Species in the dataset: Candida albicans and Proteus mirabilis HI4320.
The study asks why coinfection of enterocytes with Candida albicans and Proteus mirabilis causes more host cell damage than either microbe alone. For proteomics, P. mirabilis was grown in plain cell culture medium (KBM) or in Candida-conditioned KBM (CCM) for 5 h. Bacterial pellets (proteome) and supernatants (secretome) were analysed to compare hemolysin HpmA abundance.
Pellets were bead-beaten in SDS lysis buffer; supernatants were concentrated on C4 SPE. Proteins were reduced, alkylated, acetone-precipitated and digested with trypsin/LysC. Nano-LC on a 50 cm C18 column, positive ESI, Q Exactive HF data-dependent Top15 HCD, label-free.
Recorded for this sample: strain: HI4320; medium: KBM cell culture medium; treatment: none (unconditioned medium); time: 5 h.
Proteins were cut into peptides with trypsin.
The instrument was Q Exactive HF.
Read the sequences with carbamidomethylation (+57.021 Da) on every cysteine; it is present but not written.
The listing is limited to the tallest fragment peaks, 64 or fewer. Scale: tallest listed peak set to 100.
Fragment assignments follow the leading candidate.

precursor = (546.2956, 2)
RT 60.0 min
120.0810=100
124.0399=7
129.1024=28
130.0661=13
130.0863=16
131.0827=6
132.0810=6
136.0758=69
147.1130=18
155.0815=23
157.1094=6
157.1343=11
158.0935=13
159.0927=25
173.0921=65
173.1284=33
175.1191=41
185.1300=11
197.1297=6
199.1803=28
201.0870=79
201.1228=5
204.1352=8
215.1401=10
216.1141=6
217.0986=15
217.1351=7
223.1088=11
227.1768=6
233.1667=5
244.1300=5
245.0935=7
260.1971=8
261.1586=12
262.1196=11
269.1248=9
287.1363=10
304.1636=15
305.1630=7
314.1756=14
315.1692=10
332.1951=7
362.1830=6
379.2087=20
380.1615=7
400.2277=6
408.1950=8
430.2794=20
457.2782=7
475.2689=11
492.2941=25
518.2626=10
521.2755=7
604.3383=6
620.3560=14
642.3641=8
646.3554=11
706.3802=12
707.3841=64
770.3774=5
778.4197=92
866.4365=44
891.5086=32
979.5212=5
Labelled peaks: 120.0810 [F immonium]; 778.4197 [y7]; 201.0870 [b2]; 173.0921 [a2]; 707.3841 [y6]; 175.1191 [y1]; 891.5086 [y8]; 492.2941 [y4]; 379.2087 [y3]; 314.1756 [b3]; 620.3560 [y5]; 158.0935 [y1-NH3]; 157.1343 [int IA-CO]; 185.1300 [int IA]; 475.2689 [y4-NH3]; 287.1363 [int ASQ]; 269.1248 [int ASQ-H2O]; 305.1630 [y2-NH3]; 157.1094 [y1-H2O]; 362.1830 [y3-NH3]
Match: AEIASQLGFR
Confidence: 99%
Other contenders: none
Chemical formula: C48H78N14O15 | Theoretical neutral mass: 1090.5771 Da | Error: -0.4 ppm | From protein: LexA repressor (lexA, B4EYR3) | Residues: 29-38 | Taxon: Proteus mirabilis | Residues the ladder does not order: A1-E2, G8-F9
Apparently also in the isolation window: IIGYTDLAAR, charge 2, m/z 546.81; its peaks: 227.1768 [b2]; 430.2794 [y4]; 646.3554 [y6]; 866.4365 [y8]; 979.5212 [y9]